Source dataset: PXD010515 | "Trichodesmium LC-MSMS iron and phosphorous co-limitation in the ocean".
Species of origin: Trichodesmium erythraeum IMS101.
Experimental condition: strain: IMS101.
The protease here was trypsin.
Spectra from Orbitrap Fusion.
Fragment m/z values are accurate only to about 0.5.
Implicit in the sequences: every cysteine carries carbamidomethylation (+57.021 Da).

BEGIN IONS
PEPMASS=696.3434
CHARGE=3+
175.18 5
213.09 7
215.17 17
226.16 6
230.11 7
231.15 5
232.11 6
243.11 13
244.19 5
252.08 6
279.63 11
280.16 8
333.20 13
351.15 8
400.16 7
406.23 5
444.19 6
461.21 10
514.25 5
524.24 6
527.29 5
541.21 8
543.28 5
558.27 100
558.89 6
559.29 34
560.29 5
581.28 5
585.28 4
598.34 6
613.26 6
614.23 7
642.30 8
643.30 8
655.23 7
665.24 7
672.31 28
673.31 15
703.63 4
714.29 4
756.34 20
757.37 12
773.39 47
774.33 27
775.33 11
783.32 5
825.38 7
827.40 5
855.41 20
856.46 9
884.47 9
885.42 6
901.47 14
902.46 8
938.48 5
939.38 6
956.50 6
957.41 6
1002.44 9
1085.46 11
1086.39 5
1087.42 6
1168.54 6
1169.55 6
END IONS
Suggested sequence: IEYVHNVTETQTNPQTGR (prob. 99%)
Explained intensity: 67%; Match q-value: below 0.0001; Protein: Lipoprotein (Tery_0260, Q119T0); Residues: 119-136; Organism: Trichodesmium erythraeum; Measured neutral mass: 2086.008 Da
Assigned peaks: y1+ +R 175.18, y2+ +G 232.11, y3+ +T 333.20, y4+ +Q 461.21, y5+ +P 558.27, y5++ 279.63, y6+ +N 672.31, y7+ +T 773.39, y8+ +Q 901.47, y9+ +T 1002.44, b2+ +IE 243.11, b3+ +Y 406.23, b5+ +VH 642.30, b7+ +NV 855.41, b8+ +T 956.50, b9+ +E 1085.46, b9++ 543.28, y4-NH3+ 444.19, y5-NH3+ 541.21, y8-NH3+ 884.47, b8-H2O+ 938.48, b10-H2O+ 1168.54, b10-NH3+ 1169.55, a2+ 215.17, a7+ 827.40, b6+ or y7-NH3+ 756.34, y6+ 13C 673.31, y7+ 13C 774.33, b7+ 13C 856.46, y8-NH3+ 13C 885.42, y8+ 13C 902.46, b9+ 13C 1086.39